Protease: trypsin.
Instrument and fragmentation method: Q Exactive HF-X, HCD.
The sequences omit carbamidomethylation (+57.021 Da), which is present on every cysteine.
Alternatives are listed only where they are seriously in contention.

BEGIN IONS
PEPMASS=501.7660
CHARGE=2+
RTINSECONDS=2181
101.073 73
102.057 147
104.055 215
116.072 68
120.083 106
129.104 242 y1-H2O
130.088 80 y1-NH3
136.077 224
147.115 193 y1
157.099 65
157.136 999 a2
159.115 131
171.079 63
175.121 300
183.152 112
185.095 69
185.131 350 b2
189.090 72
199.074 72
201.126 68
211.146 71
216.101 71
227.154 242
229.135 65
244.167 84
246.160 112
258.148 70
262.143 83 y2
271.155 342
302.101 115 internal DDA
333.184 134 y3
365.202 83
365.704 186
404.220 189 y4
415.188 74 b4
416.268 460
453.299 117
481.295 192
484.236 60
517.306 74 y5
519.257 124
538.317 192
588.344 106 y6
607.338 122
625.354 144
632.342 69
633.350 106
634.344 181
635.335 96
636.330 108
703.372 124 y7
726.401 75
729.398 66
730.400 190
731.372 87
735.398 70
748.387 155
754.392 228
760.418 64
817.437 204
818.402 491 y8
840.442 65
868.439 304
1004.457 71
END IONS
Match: ALDDAIAADK (confidence 99%)
Mods: none; Calculated monoisotopic mass: 1001.5029 Da; Bonds covered: 8 of 9; Residues whose order the peaks leave open: A1-L2
Further peaks fit a co-eluting peptide: RNPIGSENMSGLAR, 3+, precursor 501.26. Ions: y1 = 175.12; y2 = 246.16; b2 = 271.16; y4 = 416.27; b4 = 481.30; b5 = 538.32; b6 = 625.35; y6 = 634.34; y7 = 748.39; b7 = 754.39; b8 = 868.44